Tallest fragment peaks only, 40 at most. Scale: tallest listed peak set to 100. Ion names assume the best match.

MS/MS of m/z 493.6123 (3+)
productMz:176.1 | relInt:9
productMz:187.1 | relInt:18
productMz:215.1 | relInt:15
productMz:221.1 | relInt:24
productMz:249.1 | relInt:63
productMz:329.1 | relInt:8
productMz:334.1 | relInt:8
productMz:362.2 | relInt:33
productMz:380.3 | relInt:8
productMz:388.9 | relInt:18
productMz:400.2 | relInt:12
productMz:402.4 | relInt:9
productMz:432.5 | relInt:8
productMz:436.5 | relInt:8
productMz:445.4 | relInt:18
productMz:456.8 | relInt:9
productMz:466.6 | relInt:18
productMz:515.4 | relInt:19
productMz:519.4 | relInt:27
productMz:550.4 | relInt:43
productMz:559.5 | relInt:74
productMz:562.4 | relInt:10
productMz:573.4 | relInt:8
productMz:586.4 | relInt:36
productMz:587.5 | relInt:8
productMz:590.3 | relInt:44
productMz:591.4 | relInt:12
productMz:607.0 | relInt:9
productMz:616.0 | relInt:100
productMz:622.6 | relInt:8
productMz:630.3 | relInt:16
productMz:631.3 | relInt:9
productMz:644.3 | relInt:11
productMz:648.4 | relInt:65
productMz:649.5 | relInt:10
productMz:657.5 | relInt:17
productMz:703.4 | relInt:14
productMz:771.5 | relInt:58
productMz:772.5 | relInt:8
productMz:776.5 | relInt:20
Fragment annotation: y(11)++ (616.0); y(10)++ (559.5); y(6) (648.4); b(2) (249.1); b(5) (590.3); b(3) (362.2); y(5) (519.4); a(2) (221.1); y(7) (776.5); b(9)-H2O++ (515.4); y(8)++ (445.4); y(7)++ (388.9); b(6) (703.4); b(5) isotope (591.4); y(6) isotope (649.5); y(11)-H2O++ (607.0); y(12)+++ (456.8); y(8)-H2O++ (436.5); a(3) (334.1); b(5)-NH3 (573.4)
Proposed peptides:
  (pyro)-QHIEVLKESLTAK (confidence 99%)
PTMs: cyclisation to pyroglutamate on the N-terminus
Formula: C66H111N17O21
Monoisotopic mass: 1477.8140 Da
Error: +0.7 ppm
Explained intensity: 64%
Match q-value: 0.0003
Measured neutral mass: 1477.815 Da
Stretches of unproven order: E4-V5, S9-K13

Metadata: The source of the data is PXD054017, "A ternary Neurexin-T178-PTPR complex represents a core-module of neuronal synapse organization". Organisms in this study: Mus musculus and Rattus norvegicus. Sample details: material: brain membrane fraction; treatment: affinity purification with anti-NXPH1; method: Orbitrap Elite, CID top10. Digestion protease: trypsin. Fragmentation used: CID. Fragment m/z values are accurate only to about 0.5.